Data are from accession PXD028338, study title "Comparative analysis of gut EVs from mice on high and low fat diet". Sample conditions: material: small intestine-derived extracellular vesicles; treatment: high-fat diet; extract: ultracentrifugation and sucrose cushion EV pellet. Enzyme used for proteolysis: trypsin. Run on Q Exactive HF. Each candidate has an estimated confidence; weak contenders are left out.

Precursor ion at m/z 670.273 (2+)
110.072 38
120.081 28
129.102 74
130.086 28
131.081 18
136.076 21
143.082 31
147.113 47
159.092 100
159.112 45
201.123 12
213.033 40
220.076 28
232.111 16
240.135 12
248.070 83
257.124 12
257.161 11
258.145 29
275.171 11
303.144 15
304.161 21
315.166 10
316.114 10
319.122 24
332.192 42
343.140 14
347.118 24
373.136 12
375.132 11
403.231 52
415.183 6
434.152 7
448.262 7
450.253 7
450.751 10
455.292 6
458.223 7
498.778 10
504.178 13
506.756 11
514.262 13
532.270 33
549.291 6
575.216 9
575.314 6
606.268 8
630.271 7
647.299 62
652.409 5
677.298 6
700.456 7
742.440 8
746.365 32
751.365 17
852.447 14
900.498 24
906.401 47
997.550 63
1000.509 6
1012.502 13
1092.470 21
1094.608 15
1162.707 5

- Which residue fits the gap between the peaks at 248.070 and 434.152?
  Observed difference: 186.082. Matching residue: tryptophan (W). Residue mass: 186.079.

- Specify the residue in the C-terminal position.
  That is lysine (K).

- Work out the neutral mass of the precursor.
  A neutral mass of 1338.531 Da follows from (m/z − 1.00728) × 2.

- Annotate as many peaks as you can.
  129.102 y1-H2O
130.086 y1-NH3
147.113 y1
159.092 Imm-W
220.076 a2
248.070 b2
257.124 internal-AGQ
257.161 y2-H2O
258.145 y2-NH3
275.171 y2
315.166 y3-NH3
316.114 internal-DEA
319.122 internal-C[Carbamidomethyl]W-CO
332.192 y3
347.118 internal-C[Carbamidomethyl]W
373.136 internal-DEAG
375.132 internal-C[Carbamidomethyl]VD
403.231 y4
415.183 internal-VDEA
434.152 b3
504.178 internal-C[Carbamidomethyl]VDE
514.262 y5-H2O
532.270 y5
630.271 y6-NH3
647.299 y6
746.365 y7
906.401 y8
1092.470 y9

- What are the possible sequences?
  SC[Carbamidomethyl]WC[Carbamidomethyl]VDEAGQK 99%

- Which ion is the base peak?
  The ion Imm-W gives the peak at m/z 159.092; it corresponds to the immonium ion of tryptophan.

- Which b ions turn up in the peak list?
  b2 and b3.